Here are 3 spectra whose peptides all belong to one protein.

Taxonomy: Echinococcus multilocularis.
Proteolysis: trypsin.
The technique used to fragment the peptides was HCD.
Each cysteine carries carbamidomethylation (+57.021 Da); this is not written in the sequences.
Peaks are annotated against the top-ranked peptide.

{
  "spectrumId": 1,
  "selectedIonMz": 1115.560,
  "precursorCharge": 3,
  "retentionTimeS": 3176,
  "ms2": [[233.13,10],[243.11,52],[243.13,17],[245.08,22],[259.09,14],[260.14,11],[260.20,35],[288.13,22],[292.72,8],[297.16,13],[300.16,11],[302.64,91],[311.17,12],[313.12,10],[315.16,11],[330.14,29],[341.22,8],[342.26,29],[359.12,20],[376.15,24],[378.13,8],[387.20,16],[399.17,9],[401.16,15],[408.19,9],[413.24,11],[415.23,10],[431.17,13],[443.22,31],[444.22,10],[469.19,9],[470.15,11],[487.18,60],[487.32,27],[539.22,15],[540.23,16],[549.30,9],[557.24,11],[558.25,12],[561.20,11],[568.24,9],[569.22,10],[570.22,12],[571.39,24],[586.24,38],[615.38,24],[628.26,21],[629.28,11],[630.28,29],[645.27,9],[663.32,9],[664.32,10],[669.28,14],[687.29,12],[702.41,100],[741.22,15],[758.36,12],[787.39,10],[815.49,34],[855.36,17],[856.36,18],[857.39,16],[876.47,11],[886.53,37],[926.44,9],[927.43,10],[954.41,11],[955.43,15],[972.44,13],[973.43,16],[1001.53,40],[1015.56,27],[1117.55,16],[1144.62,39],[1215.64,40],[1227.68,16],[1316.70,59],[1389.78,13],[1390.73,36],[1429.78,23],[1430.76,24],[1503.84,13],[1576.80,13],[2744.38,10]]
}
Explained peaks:
243.11  internal NQ
245.08  b2
259.09  internal EE
260.14  internal TW-CO
260.20  y2
288.13  internal TW
297.16  internal LNS-H2O
315.16  internal LNS
330.14  internal SQN
341.22  internal NIL
359.12  b3
387.20  internal VTW
401.16  internal AEEA
431.17  internal TAEE
443.22  internal NQVT
470.15  b4-NH3
487.18  b4
487.32  y4
558.25  a5
568.24  b5-H2O
569.22  b5-NH3
586.24  b5
615.38  y5
669.28  b6-H2O
687.29  b6
702.41  y6
815.49  y7
855.36  b7-H2O
856.36  b7-NH3
886.53  y8
954.41  b8-H2O
972.44  b8
1015.56  y9
1144.62  y10
1215.64  y11
1316.70  y12
1429.78  y13
Plausible peptides:
1. DENQVTWVLNSLDNTWITAEEAISQNILK | very high, 99%

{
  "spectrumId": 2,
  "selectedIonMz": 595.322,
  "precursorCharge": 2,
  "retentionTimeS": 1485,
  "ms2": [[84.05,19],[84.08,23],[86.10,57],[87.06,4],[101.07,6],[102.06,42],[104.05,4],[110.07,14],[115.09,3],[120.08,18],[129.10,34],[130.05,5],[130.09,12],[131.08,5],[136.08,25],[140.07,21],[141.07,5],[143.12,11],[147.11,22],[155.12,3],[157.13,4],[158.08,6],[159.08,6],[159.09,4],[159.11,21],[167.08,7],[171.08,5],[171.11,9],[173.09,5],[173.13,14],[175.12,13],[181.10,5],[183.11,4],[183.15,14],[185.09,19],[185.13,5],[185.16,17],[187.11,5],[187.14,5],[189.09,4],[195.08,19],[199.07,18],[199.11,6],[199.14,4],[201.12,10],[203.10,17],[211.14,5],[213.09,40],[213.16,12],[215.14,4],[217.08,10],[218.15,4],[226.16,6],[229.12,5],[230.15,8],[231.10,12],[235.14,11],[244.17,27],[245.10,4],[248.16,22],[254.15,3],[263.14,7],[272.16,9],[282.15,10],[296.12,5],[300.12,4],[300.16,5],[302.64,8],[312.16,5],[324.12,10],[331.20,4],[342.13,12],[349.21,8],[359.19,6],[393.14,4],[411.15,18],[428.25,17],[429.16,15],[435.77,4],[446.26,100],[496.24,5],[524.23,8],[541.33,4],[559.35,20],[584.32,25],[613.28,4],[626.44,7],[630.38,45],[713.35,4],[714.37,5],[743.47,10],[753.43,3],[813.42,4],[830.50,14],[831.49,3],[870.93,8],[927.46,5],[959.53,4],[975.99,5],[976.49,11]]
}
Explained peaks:
84.05  immonium E-H2O
84.08  immonium K-NH3
86.10  immonium L/I
102.06  a1
129.10  y1-H2O
130.09  y1-NH3
147.11  y1
157.13  internal IA-CO
171.11  internal PT-CO
173.13  internal SI-CO
181.10  internal PT-H2O
183.11  internal SI-H2O
183.15  internal LP-CO
185.13  internal IA
189.09  internal ES-CO
199.07  internal ES-H2O
199.11  internal PT
201.12  internal SI
203.10  a2
211.14  internal LP
213.09  b2-H2O
217.08  internal ES
230.15  y2-H2O
231.10  b2
248.16  y2
254.15  internal SIA-H2O
272.16  internal SIA
282.15  internal PTT-H2O
300.16  internal PTT
331.20  y3-H2O
342.13  b3-H2O
349.21  y3
428.25  y4-H2O
429.16  b4-H2O
446.26  y4
541.33  y5-H2O
559.35  y5
613.28  b6-H2O
630.38  y6
743.47  y7
830.50  y8
959.53  y9
Plausible peptides:
1. ETESIALPTTK | very high, 99%

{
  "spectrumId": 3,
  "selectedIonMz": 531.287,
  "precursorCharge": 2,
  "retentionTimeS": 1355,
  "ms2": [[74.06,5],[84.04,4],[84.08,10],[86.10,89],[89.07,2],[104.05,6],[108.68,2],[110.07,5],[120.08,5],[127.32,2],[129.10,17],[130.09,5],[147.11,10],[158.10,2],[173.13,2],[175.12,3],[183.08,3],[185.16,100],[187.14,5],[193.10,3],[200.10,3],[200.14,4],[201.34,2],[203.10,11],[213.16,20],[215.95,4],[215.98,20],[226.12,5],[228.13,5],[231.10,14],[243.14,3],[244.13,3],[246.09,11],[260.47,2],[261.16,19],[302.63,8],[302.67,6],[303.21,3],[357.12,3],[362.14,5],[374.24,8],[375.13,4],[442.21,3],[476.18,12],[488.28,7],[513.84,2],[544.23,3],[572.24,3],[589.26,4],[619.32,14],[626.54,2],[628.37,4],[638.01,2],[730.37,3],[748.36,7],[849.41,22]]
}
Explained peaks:
74.06  immonium T
84.04  immonium E-H2O
84.08  immonium K-NH3
86.10  immonium L/I
104.05  immonium M
129.10  y1-H2O
130.09  y1-NH3
147.11  y1
185.16  a2
200.14  internal NI-CO
203.10  internal TE-CO
213.16  b2
228.13  internal NI
231.10  internal TE
243.14  y2-H2O
244.13  y2-NH3
246.09  internal MN
261.16  y2
357.12  internal EMN-H2O
362.14  internal TEM
374.24  y3
375.13  internal EMN
476.18  internal TEMN
488.28  y4
619.32  y5
748.36  y6
849.41  y7
Plausible peptides:
1. LVTEMNINK | very high, 99%

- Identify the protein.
  Expressed conserved protein (EmuJ_000573000, A0A068Y567).